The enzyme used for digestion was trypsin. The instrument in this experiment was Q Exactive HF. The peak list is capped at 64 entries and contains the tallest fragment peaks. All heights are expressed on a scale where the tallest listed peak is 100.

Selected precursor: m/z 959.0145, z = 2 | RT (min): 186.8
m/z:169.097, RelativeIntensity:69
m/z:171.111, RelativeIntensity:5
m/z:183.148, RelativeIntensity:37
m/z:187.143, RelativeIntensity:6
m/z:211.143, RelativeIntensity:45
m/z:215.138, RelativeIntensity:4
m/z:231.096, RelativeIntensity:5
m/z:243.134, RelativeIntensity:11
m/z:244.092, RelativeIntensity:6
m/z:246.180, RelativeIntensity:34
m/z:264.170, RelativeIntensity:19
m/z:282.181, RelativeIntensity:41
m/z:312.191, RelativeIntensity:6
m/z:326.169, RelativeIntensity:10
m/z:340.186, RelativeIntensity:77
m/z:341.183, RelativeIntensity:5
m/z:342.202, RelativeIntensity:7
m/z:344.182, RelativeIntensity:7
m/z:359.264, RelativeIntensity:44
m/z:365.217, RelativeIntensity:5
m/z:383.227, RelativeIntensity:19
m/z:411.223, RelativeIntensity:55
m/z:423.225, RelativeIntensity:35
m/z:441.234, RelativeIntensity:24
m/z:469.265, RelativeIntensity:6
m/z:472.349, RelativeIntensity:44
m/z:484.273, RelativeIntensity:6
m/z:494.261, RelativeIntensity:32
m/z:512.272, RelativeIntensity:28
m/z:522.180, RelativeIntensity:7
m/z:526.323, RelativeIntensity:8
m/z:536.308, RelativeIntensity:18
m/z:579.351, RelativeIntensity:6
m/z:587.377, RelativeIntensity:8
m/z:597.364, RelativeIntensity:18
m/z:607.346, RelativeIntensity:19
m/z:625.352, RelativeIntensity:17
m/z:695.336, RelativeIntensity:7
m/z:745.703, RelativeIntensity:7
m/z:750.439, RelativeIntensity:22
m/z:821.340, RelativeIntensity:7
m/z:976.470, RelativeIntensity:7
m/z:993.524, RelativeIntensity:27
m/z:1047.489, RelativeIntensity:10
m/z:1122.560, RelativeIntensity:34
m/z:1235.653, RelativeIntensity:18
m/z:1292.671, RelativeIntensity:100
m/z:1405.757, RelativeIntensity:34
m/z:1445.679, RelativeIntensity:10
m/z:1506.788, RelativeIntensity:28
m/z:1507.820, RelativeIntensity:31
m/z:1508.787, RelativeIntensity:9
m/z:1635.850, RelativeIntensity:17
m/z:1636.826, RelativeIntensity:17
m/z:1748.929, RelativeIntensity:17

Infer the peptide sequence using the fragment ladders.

Given a precursor m/z of 959.0145 and a charge of 2+, the neutral mass equals 1916.014 Da.

Here is the y series, read from the C-terminus and starting from water plus a proton (19.018):
y2 246.180: +227.162 = tentatively K + V, order unknown
y3 359.264: +113.084 = L/I
y4 472.349: +113.085 = L/I
y5 587.377: +115.028 = D
y6 750.439: +163.062 = Y
y8 993.524: +243.085 = tentatively D + Q, or E + N, or G + W, order unknown
y9 1122.560: +129.036 = E
y10 1235.653: +113.093 = L/I
y11 1292.671: +57.018 = G
y12 1405.757: +113.086 = L/I
y14 1635.850: +230.093 = tentatively E + T, or M + V, order unknown
y15 1748.929: +113.079 = L/I
Final y -> MH+: 168.09 = tentatively A + P, order unknown

From a start of one proton (1.007), the b ions read from the N-terminal end:
b2 169.097: +168.090 = tentatively A + P, order unknown
b3 282.181: +113.084 = L/I
b4 411.223: +129.042 = E
b5 512.272: +101.049 = T
b6 625.352: +113.080 = L/I
b ion 1445.679: +820.327 = a stretch of undetermined residues

What the steps support is [168.090]LETLGLE[243.085]YDLL[227.162]; they leave the rest open. I and L are not distinguished.

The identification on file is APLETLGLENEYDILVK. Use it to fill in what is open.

The gap of 168.090 is AP, calculated 168.090.
The gap of 243.085 is NE, calculated 243.086.
The gap of 227.162 is VK, calculated 227.163.
The peptide's calculated mass is 1916.014 Da.

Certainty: 99%
Assignments:
169.097,b2+
171.111,int(LG)
183.148,int(PL-CO)
187.143,int(TL-CO)
211.143,int(PL)
215.138,int(TL)
231.096,int(ET)
243.134,int(LE)
244.092,int(EN)
246.180,y2+
264.170,b3-H2O+
282.181,b3+
326.169,int(LET-H2O)
340.186,int(PLE)
342.202,int(DIL)
344.182,int(LET)
359.264,y3+
383.227,a4+
411.223,b4+
441.234,int(PLET)
472.349,y4+
484.273,a5+
494.261,b5-H2O+
512.272,b5+
522.180,int(NEYD)
587.377,y5+
597.364,a6+
607.346,b6-H2O+
625.352,b6+
750.439,y6+
993.524,y8+
1122.560,y9+
1235.653,y10+
1292.671,y11+
1405.757,y12+
1445.679,b13+
1635.850,y14+
1748.929,y15+